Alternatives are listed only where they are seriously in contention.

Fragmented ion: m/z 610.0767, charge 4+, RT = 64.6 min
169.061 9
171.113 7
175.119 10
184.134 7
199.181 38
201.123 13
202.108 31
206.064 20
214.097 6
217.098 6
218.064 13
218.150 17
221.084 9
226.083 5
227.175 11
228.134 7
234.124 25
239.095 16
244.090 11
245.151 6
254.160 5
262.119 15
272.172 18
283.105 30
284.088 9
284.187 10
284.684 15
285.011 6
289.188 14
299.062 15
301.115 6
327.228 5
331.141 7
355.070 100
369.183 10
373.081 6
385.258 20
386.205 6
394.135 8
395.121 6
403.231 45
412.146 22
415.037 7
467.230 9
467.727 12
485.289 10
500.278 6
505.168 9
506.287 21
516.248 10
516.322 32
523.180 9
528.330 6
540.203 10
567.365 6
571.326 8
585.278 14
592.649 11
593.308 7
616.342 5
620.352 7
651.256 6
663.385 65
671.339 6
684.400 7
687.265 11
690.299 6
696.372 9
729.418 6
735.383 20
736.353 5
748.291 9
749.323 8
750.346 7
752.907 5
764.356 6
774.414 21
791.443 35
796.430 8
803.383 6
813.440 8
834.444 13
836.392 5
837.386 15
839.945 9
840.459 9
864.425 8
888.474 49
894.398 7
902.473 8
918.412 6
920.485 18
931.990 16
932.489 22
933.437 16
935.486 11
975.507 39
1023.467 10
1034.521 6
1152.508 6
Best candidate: IINFSSPSSLGRHEVELADLPR (prob. 99%)
Formula: C107H173N31O34
Calculated mass: 2436.2761 Da
Cleavages seen: 15 of 21
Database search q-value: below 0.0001
Assigned peaks: [(175.119, "y1"), (272.172, "y2"), (385.258, "y3"), (500.278, "y4"), (571.326, "y5"), (684.400, "y6"), (813.440, "y7"), (696.372, "y12++"), (752.907, "y13++"), (796.430, "y14++"), (839.945, "y15++"), (888.474, "y16++"), (592.649, "y16+++"), (931.990, "y17++"), (975.507, "y18++"), (227.175, "b2"), (254.160, "y2-H2O"), (199.181, "a2"), (932.489, "y17++ 13C")]

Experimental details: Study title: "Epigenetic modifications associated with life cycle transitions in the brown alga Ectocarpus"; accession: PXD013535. Species sampled: Ectocarpus siliculosus. Sample conditions: strain: Ec32; material: histones from isolated nuclei; extract: acid-extracted histones, SDS-PAGE gel band, protease digest. Digestion enzyme: trypsin. Mass spectrometer Q Exactive HF-X, fragmentation HCD.